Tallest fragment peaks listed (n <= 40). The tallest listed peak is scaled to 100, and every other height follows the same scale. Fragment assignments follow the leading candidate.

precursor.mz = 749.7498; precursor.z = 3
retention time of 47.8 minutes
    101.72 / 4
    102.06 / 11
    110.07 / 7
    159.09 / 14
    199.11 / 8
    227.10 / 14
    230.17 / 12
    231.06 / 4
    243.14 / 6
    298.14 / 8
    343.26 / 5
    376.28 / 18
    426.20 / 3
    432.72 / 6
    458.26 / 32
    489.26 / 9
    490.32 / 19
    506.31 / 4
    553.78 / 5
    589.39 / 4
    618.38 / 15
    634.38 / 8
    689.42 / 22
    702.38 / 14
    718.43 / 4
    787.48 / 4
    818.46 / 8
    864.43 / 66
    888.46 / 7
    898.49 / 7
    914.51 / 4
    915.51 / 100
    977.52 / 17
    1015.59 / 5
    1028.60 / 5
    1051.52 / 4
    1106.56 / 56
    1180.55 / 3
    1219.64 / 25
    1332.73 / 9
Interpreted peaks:
* 376.28 = y1 +K(tmt)
* 490.32 = y2 +N
* 618.38 = y3 +Q
* 689.42 = y4 +A
* 818.46 = y5 +E
* 915.51 = y6 +P
* 458.26 = y6^2
* 1028.60 = y7 +L
* 343.26 = b1 +(tmt)-I
* 506.31 = b2 +Y
* 634.38 = b4 +GA
* 864.43 = b6 +DD
* 977.52 = b7 +I
* 1106.56 = b8 +E
* 1219.64 = b9 +L
* 1332.73 = b10 +L
* 898.49 = y6-17
* 199.11 = int PE-28
* 227.10 = int PE
* 231.06 = int DD
* 243.14 = int IE
* 298.14 = int PEA
* 426.20 = int PEAQ
* 102.06 = immonium E
* 230.17 = cleaved tag
Likeliest peptide: (tmt)-IYGADDIELLPEAQNK(tmt)
Certainty: confident
Mods: a TMT 6/10/11-plex tag on the N-terminus and a TMT 6/10/11-plex tag on K16
Formula: C95[13C]8H165N21[15N]2O32
Precursor error: +3.4 ppm
Share of listed intensity explained: 84%
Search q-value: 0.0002

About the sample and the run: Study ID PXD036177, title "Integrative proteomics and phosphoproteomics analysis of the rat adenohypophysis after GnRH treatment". Sampled organism(s): Rattus norvegicus. The sample: material: adenohypophysis; multiplexed conditions: negative control and GnRH (gonadorelin) treated. The sample was digested using trypsin. The measurements used Q Exactive HF as the mass spectrometer and HCD for fragmentation.